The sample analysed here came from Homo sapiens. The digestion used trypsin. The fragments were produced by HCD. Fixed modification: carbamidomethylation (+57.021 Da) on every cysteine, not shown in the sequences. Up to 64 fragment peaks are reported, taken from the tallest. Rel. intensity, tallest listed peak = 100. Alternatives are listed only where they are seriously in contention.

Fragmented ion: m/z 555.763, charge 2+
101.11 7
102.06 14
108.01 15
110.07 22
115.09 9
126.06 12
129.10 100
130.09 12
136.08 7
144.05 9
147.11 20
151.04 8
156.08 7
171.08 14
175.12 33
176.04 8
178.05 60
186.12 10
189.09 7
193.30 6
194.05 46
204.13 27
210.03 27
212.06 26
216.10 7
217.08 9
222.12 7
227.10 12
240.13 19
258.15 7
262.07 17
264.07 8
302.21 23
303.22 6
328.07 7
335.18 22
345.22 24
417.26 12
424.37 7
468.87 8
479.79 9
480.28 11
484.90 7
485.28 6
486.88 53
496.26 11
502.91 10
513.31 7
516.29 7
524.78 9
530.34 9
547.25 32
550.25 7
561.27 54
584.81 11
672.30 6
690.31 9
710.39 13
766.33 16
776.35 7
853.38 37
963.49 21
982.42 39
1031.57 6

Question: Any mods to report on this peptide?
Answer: No, none.

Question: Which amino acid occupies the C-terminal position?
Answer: Lysine, written K.

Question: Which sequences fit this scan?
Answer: KEYEPEMGK
Estimated confidence: confident
Also possible: n/a

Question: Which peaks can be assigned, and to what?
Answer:
  101.11 a1
  102.06 E immonium
  129.10 y1-H2O
  130.09 y1-NH3
  136.08 Y immonium
  147.11 y1
  186.12 y2-H2O
  204.13 y2
  240.13 b2-H2O
  258.15 b2
  335.18 y3
  547.25 parent-NH3 2+
  550.25 b4
  561.27 y5
  672.30 y6-H2O
  690.31 y6
  776.35 b6
  853.38 y7
  982.42 y8

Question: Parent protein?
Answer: Sarcoplasmic/endoplasmic reticulum calcium ATPase 1 (ATP2A1, O14983), residues 120 to 128 (not unique: other genes encoding it, 2).

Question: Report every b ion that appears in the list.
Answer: b2, b4 and b6.